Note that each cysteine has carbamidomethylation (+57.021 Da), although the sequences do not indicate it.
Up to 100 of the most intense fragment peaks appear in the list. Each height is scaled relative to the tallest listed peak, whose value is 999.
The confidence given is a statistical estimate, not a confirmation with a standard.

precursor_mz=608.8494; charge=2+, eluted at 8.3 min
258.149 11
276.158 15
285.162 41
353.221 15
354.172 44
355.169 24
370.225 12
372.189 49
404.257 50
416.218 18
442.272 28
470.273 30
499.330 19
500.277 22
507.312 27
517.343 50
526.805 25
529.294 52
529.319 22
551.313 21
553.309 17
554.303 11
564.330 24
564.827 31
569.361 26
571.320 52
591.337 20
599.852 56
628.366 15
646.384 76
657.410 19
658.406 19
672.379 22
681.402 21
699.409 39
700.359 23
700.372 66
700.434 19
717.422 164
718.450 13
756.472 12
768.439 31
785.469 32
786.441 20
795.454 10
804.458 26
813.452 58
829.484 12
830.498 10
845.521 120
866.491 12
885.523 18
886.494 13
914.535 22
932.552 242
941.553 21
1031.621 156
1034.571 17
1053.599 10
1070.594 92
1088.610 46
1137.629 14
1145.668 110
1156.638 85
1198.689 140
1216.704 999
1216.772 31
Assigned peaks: 276.158 = y2 +EK, 404.257 = y3 +K, 517.343 = y4 +L, 646.384 = y5 +E, 717.422 = y6 +A, 845.521 = y7 +K, 932.552 = y8 +S, 1031.621 = y9 +V, 1145.668 = y10 +N, 285.162 = b3 +ANV, 372.189 = b4 +S, 500.277 = b5 +K, 571.320 = b6 +A, 700.359 = b7 +E, 813.452 = b8 +L, 941.553 = b9 +K, 1070.594 = b10 +E, 258.149 = y2-H2O, 499.330 = y4-H2O, 628.366 = y5-H2O, 699.409 = y6-H2O, 914.535 = y8-H2O, 507.312 = y9-H2O²⁺, 564.330 = y10-H2O²⁺, 564.827 = y10-NH3²⁺, 355.169 = b4-NH3, 553.309 = b6-H2O, 554.303 = b6-NH3, 795.454 = b8-H2O, 526.805 = b10-H2O²⁺, 672.379 = a7, 599.852 = precursor-H2O²⁺, 1216.704 = precursor, 416.218 = int. SKAE, 442.272 = int. KAEL
Top hit: ANVSKAELKEK (secure, 99%)
Modified residues: none
Theoretical neutral mass: 1215.6823 Da
Error: +1.6 ppm
Explained intensity: 75%
Residues whose order the peaks leave open: none

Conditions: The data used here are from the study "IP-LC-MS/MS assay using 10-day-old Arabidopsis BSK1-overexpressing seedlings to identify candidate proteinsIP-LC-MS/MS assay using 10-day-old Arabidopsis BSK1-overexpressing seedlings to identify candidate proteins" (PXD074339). The analysed material came from Arabidopsis thaliana. Sample conditions: material: seedlings; time: 10 days; extract: anti-GFP immunoprecipitation. Digestion protease: trypsin. Run on timsTOF Pro, fragmented with CID.